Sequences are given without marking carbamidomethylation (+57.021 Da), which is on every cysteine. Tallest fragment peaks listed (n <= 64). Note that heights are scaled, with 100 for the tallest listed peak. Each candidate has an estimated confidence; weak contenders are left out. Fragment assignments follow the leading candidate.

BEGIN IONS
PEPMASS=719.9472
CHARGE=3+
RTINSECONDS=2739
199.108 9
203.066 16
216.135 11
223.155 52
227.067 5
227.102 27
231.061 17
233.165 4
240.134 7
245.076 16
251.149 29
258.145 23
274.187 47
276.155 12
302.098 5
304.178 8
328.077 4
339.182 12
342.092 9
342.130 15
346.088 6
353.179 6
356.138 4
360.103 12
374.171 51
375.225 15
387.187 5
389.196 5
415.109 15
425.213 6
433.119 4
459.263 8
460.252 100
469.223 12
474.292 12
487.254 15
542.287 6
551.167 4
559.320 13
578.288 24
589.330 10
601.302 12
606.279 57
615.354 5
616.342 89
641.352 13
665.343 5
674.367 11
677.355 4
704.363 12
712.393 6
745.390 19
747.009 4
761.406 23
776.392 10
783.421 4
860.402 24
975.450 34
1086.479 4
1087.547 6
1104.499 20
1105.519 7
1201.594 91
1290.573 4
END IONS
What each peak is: y_2 at 274.187 | y_4 at 460.252 | y_5 at 559.320 | y_6 at 616.342 | y_7 at 745.390 | y_8 at 860.402 | y_9 at 975.450 | b_2 at 231.061 | b_3 at 346.088 | b_4 at 433.119 | y_5-NH3 at 542.287 | y_10-H2O at 1086.479 | b_3-H2O at 328.077 | b_4-H2O at 415.109 | a_2 at 203.066 | DEG internal at 302.098 | DED-H2O internal at 342.092 | DED internal at 360.103
Sequences that fit:
1) DDDSYDEDVEDDEGVGEVR	secure, 99%
Chemical formula: C85H124N22O44 | Calculated mass: 2156.8142 Da | Matched intensity: 38% | Cleavages seen: 10 of 18 | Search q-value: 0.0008 | Precursor neutral mass: 2156.820 Da

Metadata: Sample details: organism: Bacillus sp. Proteolytic enzyme: trypsin.